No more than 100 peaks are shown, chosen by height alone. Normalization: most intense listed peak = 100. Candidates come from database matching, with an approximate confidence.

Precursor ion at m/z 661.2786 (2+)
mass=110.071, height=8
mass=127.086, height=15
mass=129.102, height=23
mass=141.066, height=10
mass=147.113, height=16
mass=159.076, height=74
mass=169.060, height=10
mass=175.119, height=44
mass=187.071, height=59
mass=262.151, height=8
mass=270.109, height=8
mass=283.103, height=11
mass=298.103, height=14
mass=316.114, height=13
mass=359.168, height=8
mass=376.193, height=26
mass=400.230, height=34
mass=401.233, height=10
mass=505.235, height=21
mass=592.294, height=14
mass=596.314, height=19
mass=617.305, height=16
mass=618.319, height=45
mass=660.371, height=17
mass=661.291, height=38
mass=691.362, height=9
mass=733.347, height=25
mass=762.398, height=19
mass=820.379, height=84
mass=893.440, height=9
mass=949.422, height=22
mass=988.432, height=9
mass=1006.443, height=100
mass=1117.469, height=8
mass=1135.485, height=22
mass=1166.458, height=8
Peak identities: 175.119: y_1 | 262.151: y_2 | 376.193: y_3 | 505.235: y_4 | 618.319: y_5 | 733.347: y_6 | 820.379: y_7 | 949.422: y_8 | 1006.443: y_9 | 1135.485: y_10 | 187.071: b_2 | 316.114: b_3 | 359.168: y_3-17 | 988.432: y_9-18 | 1117.469: y_10-18 | 169.060: b_2-18 | 298.103: b_3-18 | 159.076: a_2
Peptide candidates:
1. DAEGESDLENSR (99%)
Chemical formula: C50H80N16O26
Calculated mass: 1320.5430 Da
Precursor mass error: -0.2 ppm
Cleavages seen: 10 of 11
Neutral mass: 1320.543 Da
Order taken from the database: D1-A2

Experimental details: The origin of the sample is Homo sapiens. Sample conditions: clinical group: histologically normal; time: adult; material: platelets; extract: SDS-PAGE gel protein fractionation; method: gel fractionation, LTQ Orbitrap Elite; fraction: 03. Ion dissociation was performed by HCD.